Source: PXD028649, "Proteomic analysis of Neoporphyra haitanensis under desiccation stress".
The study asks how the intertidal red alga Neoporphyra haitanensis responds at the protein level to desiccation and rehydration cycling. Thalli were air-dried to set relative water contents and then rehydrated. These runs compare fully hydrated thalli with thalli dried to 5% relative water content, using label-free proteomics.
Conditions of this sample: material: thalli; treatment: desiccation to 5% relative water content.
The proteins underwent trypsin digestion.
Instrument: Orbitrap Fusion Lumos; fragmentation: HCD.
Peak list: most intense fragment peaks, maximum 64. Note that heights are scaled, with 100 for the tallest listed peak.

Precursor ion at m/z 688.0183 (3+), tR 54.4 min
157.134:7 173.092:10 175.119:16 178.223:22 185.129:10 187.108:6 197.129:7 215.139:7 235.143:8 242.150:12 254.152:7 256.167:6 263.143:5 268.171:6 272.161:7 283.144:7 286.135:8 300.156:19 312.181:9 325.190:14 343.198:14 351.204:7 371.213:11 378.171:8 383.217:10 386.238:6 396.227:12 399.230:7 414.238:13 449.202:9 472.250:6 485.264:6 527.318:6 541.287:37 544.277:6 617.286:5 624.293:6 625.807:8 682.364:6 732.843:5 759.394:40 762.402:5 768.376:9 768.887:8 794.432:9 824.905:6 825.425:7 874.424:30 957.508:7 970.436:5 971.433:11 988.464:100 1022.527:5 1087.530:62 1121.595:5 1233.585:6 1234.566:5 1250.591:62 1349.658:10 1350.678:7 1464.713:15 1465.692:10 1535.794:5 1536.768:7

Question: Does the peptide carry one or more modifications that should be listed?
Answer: None to report.

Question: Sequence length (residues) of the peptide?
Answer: 20 amino acid residues.

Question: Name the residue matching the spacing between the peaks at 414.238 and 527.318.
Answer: Measured gap 113.080 versus residue mass 113.084: a match to leucine or isoleucine (L/I).

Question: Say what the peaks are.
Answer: y1 +R (175.119); y2 +H (312.181); y3 +A (383.217); y5 +GT (541.287); y7 +AF (759.394); y8 +D (874.424); y9 +N (988.464); y10 +V (1087.530); y10^2+ (544.277); y11 +Y (1250.591); y11^2+ (625.807); y12 +V (1349.658); y13 +D (1464.713); y13^2+ (732.843); y14^2+ +A (768.376); y15^2+ +L (824.905); b3 +AGL (242.150); b4 +T (343.198); b5 +A (414.238); b6 +L (527.318); y9-H2O (970.436); y9-NH3 (971.433); y11-NH3 (1233.585); y11-NH3^2+ (617.286); b4-H2O (325.190); b5-H2O (396.227); b9-H2O (794.432); b10-H2O (957.508); AL-CO internal (157.134); TA internal (173.092); AL internal (185.129); LT-H2O internal (197.129); LT internal (215.139); GLT-H2O internal (254.152); ALA internal (256.167); GLT internal (272.161); LAD internal (300.156); DVY internal (378.171)

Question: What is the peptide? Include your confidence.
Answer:
1. AGLTALADVYVNDAFGTAHR | very strong, 99%

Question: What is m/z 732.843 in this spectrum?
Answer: The annotation at m/z 732.843 is y13^2+, which stands for the last 13 residues (DVYVNDAFGTAHR), charge 2+.

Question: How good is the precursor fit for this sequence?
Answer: That is an error of +2.5 ppm, since the calculated m/z is 688.0166.